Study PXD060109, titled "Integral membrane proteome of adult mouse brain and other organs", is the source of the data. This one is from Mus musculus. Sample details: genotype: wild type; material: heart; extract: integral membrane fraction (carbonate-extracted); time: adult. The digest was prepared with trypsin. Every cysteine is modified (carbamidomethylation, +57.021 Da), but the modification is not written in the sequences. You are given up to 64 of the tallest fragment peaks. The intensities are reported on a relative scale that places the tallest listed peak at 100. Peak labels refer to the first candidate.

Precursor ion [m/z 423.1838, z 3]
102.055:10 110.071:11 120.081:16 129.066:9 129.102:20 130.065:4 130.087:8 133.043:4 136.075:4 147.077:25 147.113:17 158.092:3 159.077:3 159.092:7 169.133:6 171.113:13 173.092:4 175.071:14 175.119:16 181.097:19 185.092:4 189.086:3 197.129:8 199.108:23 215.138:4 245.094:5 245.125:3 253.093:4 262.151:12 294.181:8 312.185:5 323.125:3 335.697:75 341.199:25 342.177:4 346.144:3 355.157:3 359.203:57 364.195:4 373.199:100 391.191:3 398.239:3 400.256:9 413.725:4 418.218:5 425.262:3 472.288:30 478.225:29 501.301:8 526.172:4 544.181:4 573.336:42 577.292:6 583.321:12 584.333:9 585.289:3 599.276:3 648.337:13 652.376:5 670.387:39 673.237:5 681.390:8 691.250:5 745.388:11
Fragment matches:
* 175.119 = y1 +R
* 262.151 = y2 +S
* 391.191 = y3 +E
* 478.225 = y4 +S
* 577.292 = y5 +V
* 253.093 = b2 +DH
* 544.181 = b5 +M(ox)GS
* 691.250 = b6 +F
* 158.092 = y1-NH3
* 245.125 = y2-NH3
* 526.172 = b5-H2O
* 673.237 = b6-H2O
* 102.055 = immonium E
* 110.071 = immonium H
* 120.081 = immonium F
Matches:
1. DHM(ox)GSFVSESR [90%]
Mods: oxidation on M3
Molecular formula: C51H78N16O20S
Calculated monoisotopic mass: 1266.5299 Da
Backbone bonds with an ion: 7 of 10
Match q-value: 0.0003
Source protein: Mitochondrial potassium channel ATP-binding subunit (Abcb8, Q9CXJ4)
Protein positions: 164-174
Organism: Mus musculus
Another precursor seems to contribute: SSPTIPSR, charge 2, m/z 422.73; its peaks: b2 175.071, y3 359.203, y4 472.288, y5 573.336, y6 670.387